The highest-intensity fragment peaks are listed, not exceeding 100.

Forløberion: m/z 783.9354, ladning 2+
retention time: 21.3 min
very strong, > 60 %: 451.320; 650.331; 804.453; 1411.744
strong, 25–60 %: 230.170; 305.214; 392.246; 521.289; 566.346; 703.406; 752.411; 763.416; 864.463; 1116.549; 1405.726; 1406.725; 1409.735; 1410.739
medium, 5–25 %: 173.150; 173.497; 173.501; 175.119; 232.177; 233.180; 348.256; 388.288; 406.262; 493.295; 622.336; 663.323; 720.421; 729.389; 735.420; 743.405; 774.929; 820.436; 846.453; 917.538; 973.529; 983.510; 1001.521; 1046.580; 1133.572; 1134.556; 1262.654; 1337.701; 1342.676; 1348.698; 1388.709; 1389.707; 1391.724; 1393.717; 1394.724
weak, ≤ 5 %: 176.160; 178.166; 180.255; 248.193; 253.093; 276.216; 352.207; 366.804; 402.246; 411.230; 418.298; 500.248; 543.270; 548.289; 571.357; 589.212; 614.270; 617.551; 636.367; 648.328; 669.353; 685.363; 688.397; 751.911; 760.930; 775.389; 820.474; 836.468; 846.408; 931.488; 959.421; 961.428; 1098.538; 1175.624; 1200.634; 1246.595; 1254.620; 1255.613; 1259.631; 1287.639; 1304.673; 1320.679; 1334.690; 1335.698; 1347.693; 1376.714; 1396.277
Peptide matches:
  [TMTpro]-SEEITHDK[TMTpro] | almost certain, 99%
PTMs: a TMTpro tag on the N-terminus and a TMTpro tag on K8; Formula: C55[13C]14H113N13[15N]4O23; Monoisotopic mass: 1565.8546 Da; Intensity explained: 51%; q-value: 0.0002; Residues whose order the peaks leave open: none
Assigned peaks: 451.320 y1+, 566.346 y2+, 703.406 y3+, 804.453 y4+, 917.538 y5+, 1046.580 y6+, 1175.624 y7+, 392.246 b1+, 521.289 b2+, 650.331 b3+, 763.416 b4+, 864.463 b5+, 1001.521 b6+, 1116.549 b7+, 846.453 b5-H2O+, 983.510 b6-H2O+, 1098.538 b7-H2O+, 493.295 a2+, 622.336 a3+, 735.420 a4+, 836.468 a5+, 973.529 a6+, 774.929 precursor-H2O++, 253.093 internal-HD, 305.214 intact tag

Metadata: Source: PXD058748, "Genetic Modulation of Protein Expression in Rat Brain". Species sampled: Rattus norvegicus. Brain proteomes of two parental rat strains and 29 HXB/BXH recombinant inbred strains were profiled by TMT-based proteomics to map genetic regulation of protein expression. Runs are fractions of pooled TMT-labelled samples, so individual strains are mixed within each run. Sample details: material: whole brain. Digestion was done with trypsin. Acquisition: HCD on Orbitrap Fusion.